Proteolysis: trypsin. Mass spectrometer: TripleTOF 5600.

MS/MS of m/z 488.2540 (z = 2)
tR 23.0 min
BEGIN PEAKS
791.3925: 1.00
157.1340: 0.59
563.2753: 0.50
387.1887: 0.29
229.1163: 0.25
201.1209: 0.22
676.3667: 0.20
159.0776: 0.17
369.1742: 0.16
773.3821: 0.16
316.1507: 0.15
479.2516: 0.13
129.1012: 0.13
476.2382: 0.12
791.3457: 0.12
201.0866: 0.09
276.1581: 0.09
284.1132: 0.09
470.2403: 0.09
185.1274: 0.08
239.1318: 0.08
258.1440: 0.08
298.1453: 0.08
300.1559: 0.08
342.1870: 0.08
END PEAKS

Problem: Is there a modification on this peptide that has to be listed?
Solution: Negative.

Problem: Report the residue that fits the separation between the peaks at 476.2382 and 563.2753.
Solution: The gap equals 87.0371 and corresponds to serine (S), which has a residue mass of 87.0320.

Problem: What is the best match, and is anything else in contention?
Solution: ALDLSAEEK (prob. 0.99)

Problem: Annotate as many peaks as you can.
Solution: a(2)+ = 157.13; internal-SA = 159.08; b(2)+ = 185.13; internal-AE = 201.09; y(2)-H2O+ = 258.14; y(2)+ = 276.16; b(3)+ = 300.16; internal-DLS = 316.15; y(3)-H2O+ = 387.19; y(4)+ = 476.24; parent-H2O++ = 479.25; y(5)+ = 563.28; y(6)+ = 676.37; y(7)-H2O+ = 773.38; y(7)+ = 791.39